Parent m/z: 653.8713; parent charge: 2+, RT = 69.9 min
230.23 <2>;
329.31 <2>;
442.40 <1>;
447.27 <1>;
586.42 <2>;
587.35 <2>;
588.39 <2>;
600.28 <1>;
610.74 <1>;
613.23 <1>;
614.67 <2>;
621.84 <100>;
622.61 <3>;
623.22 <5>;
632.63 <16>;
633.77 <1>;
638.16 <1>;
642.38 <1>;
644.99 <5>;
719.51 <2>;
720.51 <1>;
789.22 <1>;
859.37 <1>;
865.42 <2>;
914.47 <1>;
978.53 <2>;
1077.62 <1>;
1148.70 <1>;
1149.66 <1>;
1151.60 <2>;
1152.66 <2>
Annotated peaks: 978.53 (y8), 644.99 (parent-H2O(2+))
Top candidate: (tmt)-VLTVM(ox)NQTR
Est. probability: 90%
Modifications: a TMT 6/10/11-plex tag on the N-terminus and oxidation on M5; Precursor mass error: +0.2 ppm; Share of listed intensity explained: 4%; Bond coverage: 1 of 8; Protein: Ribosomal protein L35 (PAPYR_811, A0ABQ8UV86); Residues: 57-65; Organism: Paratrimastix pyriformis; Measured neutral mass: 1305.728 Da; Order not fixed by the main ion series: L2-R9

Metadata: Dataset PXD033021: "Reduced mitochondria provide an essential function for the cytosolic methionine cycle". Material from Paratrimastix pyriformis was analysed. Conditions of this sample: material: cells; tmt channels: differential centrifugation subcellular fractions (LOPIT). Digestion enzyme: trypsin. Data were collected with CID fragmentation on Orbitrap Fusion. Low-resolution MS/MS; allow 0.5 m/z on fragment masses.